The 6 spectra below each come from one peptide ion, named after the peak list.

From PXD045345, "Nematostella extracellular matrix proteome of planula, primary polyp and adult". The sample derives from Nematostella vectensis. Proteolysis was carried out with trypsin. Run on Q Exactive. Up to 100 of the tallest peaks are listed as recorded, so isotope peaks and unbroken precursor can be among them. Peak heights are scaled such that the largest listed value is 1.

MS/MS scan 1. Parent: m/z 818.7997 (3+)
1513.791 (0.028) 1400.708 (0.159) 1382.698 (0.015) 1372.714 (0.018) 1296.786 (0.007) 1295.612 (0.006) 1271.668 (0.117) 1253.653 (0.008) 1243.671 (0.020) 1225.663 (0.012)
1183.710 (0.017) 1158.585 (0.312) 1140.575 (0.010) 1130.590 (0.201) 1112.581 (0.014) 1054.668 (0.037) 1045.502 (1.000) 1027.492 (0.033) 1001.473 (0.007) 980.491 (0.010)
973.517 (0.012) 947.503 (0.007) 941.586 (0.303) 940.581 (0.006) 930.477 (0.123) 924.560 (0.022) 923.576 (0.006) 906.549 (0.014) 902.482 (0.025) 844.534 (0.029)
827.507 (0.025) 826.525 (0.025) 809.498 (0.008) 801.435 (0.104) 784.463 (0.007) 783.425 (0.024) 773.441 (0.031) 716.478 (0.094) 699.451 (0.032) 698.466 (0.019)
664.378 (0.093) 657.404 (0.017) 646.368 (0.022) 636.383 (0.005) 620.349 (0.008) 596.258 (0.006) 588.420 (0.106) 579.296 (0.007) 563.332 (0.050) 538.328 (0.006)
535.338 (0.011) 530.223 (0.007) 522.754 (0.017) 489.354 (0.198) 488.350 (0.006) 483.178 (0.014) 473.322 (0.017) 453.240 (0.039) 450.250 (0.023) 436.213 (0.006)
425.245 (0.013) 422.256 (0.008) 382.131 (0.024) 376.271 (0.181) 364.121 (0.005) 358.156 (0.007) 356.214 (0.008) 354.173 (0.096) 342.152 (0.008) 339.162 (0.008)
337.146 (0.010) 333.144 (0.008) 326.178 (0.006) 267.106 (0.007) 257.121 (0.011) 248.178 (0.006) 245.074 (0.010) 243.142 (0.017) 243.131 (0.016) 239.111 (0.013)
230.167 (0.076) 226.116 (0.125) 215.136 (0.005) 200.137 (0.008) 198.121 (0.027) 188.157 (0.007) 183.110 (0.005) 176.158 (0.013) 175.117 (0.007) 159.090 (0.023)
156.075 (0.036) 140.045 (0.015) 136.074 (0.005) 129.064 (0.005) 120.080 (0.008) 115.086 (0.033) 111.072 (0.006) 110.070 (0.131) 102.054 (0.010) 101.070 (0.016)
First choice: (tmt)-GYITHEDILELPQQVLK(tmt), 99%
Residues the ladder does not order: G1-Y2
Fragment matches: 101.070 [imm(Q)] | 102.054 [imm(E)] | 110.070 [imm(H)] | 111.072 [imm(H) M+1] | 136.074 [imm(Y)] | 198.121 [internal-PQ-CO] | 215.136 [internal-IT] | 226.116 [internal-PQ] | 230.167 [intact tag] | 239.111 [internal-TH] | 243.131 [internal-LE] | 245.074 [internal-ED] | 257.121 [internal-QQ] | 267.106 [internal-HE] | 354.173 [internal-PQQ] | 356.214 [internal-ILE] | 358.156 [internal-EDI] | 364.121 [internal-HED-H2O] | 376.271 [y1] | 382.131 [internal-HED] | 422.256 [a2] | 450.250 [b2] | 453.240 [internal-PQQV] | 483.178 [internal-THED] | 489.354 [y2] | 535.338 [a3] | 563.332 [b3] | 588.420 [y3] | 636.383 [a4] | 646.368 [b4-H2O] | 664.378 [b4] | 698.466 [y4-H2O] | 699.451 [y4-NH3] | 716.478 [y4] | 773.441 [a5] | 783.425 [b5-H2O] | 801.435 [b5] | 827.507 [y5-NH3] | 844.534 [y5] | 902.482 [a6] | 924.560 [y6-NH3] | 930.477 [b6] | 941.586 [y6] | 1027.492 [b7-H2O] | 1045.502 [b7] | 1054.668 [y7] | 1130.590 [a8] | 1140.575 [b8-H2O] | 1158.585 [b8] | 1183.710 [y8] | 1243.671 [a9] | 1253.653 [b9-H2O] | 1271.668 [b9] | 1296.786 [y9] | 1372.714 [a10] | 1382.698 [b10-H2O] | 1400.708 [b10] | 1513.791 [b11]

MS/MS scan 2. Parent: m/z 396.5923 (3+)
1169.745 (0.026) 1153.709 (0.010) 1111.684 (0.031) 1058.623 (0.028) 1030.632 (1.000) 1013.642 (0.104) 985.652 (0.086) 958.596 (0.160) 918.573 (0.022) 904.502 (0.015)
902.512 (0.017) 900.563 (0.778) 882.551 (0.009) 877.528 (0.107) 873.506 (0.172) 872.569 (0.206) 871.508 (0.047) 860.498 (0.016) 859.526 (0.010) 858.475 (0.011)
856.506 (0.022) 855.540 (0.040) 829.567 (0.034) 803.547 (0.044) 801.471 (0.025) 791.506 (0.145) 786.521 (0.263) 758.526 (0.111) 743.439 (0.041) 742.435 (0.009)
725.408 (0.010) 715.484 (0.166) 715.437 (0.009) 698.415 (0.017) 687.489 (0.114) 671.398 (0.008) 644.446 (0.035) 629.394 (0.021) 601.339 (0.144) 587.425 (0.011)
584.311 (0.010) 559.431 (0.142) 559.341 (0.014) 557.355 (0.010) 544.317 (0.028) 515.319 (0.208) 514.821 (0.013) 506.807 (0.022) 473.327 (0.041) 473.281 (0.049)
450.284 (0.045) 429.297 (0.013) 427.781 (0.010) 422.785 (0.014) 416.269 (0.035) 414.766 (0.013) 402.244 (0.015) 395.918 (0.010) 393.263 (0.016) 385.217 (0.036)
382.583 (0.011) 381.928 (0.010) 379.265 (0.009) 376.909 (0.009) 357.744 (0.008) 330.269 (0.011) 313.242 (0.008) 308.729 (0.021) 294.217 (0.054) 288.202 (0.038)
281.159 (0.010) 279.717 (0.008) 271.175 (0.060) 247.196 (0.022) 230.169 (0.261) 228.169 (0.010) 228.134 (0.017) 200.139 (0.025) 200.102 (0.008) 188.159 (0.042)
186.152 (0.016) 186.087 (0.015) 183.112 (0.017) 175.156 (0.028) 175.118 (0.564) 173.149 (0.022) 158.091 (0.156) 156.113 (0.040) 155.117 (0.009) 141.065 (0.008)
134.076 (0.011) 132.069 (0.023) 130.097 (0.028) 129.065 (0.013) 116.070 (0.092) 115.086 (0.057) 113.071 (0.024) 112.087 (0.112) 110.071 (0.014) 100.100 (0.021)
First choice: (tmt)-K(tmt)GAANLR, 99%
Residues the ladder does not order: none
Fragment matches: 112.087 [imm(R-NH3)] | 129.065 [internal-GA] | 158.091 [y1-NH3] | 175.118 [y1] | 186.087 [internal-AN] | 200.102 [internal-GAA] | 200.139 [internal-NL-CO] | 228.134 [internal-NL] | 230.169 [intact tag] | 271.175 [y2-NH3] | 288.202 [y2] | 294.217 [b1(2+)] | 385.217 [y3-NH3] | 402.244 [y3] | 473.281 [y4] | 544.317 [y5] | 559.431 [a1] | 584.311 [y6-NH3] | 587.425 [b1] | 601.339 [y6] | 644.446 [b2] | 687.489 [a3] | 715.484 [b3] | 758.526 [a4] | 786.521 [b4] | 872.569 [a5] | 882.551 [b5-H2O] | 900.563 [b5] | 985.652 [a6] | 1013.642 [b6]

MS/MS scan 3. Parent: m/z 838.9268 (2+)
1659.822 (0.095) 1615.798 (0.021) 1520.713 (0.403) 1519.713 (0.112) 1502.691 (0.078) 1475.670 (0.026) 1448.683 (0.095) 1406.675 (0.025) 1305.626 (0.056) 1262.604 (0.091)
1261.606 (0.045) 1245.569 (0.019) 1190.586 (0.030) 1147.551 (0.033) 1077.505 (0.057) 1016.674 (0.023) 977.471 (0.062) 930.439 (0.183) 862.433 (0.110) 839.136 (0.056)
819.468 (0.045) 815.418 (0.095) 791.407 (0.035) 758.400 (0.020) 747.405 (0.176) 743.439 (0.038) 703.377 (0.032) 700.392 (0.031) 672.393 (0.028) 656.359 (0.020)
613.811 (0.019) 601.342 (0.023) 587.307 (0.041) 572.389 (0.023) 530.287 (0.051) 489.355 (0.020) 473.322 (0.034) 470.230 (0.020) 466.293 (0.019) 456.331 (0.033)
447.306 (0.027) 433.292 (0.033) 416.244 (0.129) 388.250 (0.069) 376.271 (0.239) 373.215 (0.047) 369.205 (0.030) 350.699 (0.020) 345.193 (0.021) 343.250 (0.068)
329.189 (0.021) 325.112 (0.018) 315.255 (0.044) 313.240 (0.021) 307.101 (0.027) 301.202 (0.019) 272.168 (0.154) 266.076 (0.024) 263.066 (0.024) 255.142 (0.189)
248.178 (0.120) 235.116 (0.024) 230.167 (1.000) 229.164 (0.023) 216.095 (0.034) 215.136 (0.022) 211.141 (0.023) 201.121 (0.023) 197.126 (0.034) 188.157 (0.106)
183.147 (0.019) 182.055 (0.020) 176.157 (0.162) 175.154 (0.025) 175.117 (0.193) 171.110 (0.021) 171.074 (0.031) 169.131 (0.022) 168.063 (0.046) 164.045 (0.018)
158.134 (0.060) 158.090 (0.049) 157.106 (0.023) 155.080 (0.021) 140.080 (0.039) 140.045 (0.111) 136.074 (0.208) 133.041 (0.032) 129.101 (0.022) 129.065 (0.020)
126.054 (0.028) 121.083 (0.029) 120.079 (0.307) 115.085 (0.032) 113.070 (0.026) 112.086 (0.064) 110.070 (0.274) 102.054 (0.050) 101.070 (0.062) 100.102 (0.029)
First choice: (tmt)-WNGLDDFLNTPR, 99%
Residues the ladder does not order: none
Fragment matches: 112.086 [imm(R-NH3)] | 120.079 [imm(F)] | 121.083 [imm(F) M+1] | 157.106 [y1-H2O] | 158.090 [y1-NH3] | 175.117 [y1] | 230.167 [intact tag] | 255.142 [y2-NH3] | 272.168 [y2] | 373.215 [y3] | 388.250 [a1] | 416.244 [b1] | 470.230 [y4-NH3] | 530.287 [b2] | 587.307 [b3] | 672.393 [a4] | 700.392 [b4] | 747.405 [y6] | 815.418 [b5] | 862.433 [y7] | 930.439 [b6] | 1077.505 [b7] | 1147.551 [y10] | 1190.586 [b8] | 1261.606 [y11]

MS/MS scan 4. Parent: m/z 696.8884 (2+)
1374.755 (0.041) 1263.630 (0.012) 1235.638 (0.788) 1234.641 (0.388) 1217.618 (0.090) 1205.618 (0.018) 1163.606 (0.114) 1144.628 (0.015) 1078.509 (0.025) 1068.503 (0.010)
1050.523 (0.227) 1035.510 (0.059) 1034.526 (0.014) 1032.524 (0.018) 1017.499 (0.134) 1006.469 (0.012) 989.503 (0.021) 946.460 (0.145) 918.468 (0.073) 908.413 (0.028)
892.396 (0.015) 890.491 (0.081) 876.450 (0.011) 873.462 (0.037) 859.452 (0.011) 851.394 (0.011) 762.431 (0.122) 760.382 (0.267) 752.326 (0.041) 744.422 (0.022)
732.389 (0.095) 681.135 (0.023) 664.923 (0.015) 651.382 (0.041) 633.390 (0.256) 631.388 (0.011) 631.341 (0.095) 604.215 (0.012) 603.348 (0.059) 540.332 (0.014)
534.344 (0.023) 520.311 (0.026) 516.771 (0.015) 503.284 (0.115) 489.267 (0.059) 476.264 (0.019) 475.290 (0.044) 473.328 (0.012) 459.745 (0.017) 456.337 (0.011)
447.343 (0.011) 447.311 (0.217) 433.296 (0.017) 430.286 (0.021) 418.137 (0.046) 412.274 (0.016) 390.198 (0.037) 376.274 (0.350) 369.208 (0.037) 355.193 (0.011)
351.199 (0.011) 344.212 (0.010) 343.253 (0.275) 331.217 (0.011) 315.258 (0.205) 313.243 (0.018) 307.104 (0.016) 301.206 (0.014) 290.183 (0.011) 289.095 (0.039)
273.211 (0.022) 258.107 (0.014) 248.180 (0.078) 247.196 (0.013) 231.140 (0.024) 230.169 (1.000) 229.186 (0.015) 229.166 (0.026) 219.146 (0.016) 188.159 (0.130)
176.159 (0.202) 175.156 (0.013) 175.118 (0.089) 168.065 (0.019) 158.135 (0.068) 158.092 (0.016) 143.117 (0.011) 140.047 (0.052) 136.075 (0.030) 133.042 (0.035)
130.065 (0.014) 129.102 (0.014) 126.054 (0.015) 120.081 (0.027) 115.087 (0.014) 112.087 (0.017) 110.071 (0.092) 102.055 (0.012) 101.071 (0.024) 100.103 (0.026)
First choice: (tmt)-LC(cam)QEWAK(tmt), 99%
Residues the ladder does not order: none
Fragment matches: 101.071 [imm(Q)] | 102.055 [imm(E)] | 133.042 [imm(C(cam))] | 230.169 [intact tag] | 315.258 [a1] | 343.253 [b1] | 376.274 [y1] | 418.137 [internal-C(cam)QE] | 430.286 [y2-NH3] | 447.311 [y2] | 475.290 [a2] | 503.284 [b2] | 603.348 [a3] | 604.215 [internal-C(cam)QEW] | 631.341 [b3] | 633.390 [y3] | 732.389 [a4] | 744.422 [y4-H2O] | 760.382 [b4] | 762.431 [y4] | 873.462 [y5-NH3] | 890.491 [y5] | 918.468 [a5] | 946.460 [b5] | 989.503 [a6] | 1017.499 [b6] | 1050.523 [y6]

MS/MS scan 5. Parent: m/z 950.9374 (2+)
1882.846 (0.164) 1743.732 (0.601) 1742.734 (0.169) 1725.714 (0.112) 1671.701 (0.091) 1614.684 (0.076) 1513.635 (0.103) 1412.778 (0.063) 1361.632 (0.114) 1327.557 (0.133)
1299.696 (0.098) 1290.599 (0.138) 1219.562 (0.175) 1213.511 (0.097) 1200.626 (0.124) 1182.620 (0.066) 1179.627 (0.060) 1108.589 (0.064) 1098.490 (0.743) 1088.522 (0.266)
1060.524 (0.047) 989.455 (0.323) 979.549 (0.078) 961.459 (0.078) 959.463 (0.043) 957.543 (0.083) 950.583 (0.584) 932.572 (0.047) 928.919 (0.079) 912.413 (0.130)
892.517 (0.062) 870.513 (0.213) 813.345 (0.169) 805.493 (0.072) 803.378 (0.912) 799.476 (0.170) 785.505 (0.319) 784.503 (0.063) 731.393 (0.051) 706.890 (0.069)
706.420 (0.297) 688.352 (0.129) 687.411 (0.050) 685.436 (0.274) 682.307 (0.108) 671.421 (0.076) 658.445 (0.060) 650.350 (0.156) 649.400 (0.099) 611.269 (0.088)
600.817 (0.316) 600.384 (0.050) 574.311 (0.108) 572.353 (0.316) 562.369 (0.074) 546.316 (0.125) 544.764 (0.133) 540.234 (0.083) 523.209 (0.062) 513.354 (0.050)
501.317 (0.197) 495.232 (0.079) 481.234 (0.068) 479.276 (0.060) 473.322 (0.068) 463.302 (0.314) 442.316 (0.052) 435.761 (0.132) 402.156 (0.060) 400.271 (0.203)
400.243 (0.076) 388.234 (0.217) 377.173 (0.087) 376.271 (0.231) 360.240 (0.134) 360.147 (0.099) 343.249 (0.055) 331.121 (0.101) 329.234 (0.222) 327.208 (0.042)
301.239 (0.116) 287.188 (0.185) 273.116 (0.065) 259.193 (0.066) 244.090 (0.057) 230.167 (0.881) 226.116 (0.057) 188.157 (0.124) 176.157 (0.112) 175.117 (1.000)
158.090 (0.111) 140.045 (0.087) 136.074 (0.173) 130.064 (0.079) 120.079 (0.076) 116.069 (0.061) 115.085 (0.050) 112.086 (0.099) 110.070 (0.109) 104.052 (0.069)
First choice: (tmt)-GTWNDWVMAAYSDR, 99%
Residues the ladder does not order: S12-D13
Fragment matches: 104.052 [imm(M)] | 112.086 [imm(R-NH3)] | 136.074 [imm(Y)] | 158.090 [y1-NH3] | 175.117 [y1] | 230.167 [intact tag] | 259.193 [a1] | 273.116 [y2-NH3] | 287.188 [b1] | 360.147 [y3-NH3] | 360.240 [a2] | 377.173 [y3] | 388.234 [b2] | 523.209 [y4-NH3] | 540.234 [y4] | 546.316 [a3] | 574.311 [b3] | 611.269 [y5] | 682.307 [y6] | 688.352 [b4] | 803.378 [b5] | 813.345 [y7] | 912.413 [y8] | 961.459 [a6] | 989.455 [b6] | 1060.524 [a7] | 1088.522 [b7] | 1098.490 [y9] | 1213.511 [y10] | 1219.562 [b8] | 1290.599 [b9] | 1327.557 [y11] | 1361.632 [b10] | 1513.635 [y12] | 1614.684 [y13]

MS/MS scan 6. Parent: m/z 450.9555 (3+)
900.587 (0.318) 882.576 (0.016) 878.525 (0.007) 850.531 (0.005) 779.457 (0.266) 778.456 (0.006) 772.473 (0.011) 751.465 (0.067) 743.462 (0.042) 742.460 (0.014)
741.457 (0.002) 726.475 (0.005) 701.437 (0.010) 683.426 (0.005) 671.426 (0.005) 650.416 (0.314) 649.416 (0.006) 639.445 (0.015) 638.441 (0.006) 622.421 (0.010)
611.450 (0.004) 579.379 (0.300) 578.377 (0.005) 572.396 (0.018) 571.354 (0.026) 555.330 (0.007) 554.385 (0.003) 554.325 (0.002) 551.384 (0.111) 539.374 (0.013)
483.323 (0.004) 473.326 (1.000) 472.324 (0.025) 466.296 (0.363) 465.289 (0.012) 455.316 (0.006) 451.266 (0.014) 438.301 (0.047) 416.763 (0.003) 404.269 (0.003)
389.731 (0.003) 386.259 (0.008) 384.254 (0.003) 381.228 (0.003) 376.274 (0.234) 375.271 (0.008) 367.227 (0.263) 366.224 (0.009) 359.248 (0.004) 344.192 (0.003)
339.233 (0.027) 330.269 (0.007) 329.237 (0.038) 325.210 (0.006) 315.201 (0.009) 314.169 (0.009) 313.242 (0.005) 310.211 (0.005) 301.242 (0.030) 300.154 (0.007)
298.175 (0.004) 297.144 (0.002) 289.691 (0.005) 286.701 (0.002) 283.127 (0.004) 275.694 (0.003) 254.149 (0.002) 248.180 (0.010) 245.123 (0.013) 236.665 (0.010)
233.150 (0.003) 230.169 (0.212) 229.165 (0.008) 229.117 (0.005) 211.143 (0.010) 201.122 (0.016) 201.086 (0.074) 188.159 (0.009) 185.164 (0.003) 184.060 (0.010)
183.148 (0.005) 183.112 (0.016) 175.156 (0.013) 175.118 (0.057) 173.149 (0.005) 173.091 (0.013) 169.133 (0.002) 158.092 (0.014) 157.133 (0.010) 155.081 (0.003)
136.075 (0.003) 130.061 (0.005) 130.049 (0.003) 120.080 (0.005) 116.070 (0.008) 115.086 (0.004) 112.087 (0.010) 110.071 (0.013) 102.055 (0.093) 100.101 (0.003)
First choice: (tmt)-HVLAEVPK(tmt), 99%
Residues the ladder does not order: none
Fragment matches: 102.055 [imm(E)] | 110.071 [imm(H)] | 173.091 [internal-AE-CO] | 201.086 [internal-AE] | 201.122 [internal-EV-CO] | 229.117 [internal-EV] | 230.169 [intact tag] | 286.701 [y3(2+)] | 300.154 [internal-AEV] | 314.169 [internal-LAE] | 339.233 [a1] | 359.248 [y1-NH3] | 367.227 [b1] | 376.274 [y1] | 381.228 [b5-H2O(2+)] | 438.301 [a2] | 455.316 [y2-H2O] | 466.296 [b2] | 473.326 [y2] | 551.384 [a3] | 554.385 [y3-H2O] | 572.396 [y3] | 579.379 [b3] | 622.421 [a4] | 650.416 [b4] | 683.426 [y4-H2O] | 701.437 [y4] | 751.465 [a5] | 772.473 [y5] | 779.457 [b5] | 850.531 [a6] | 878.525 [b6]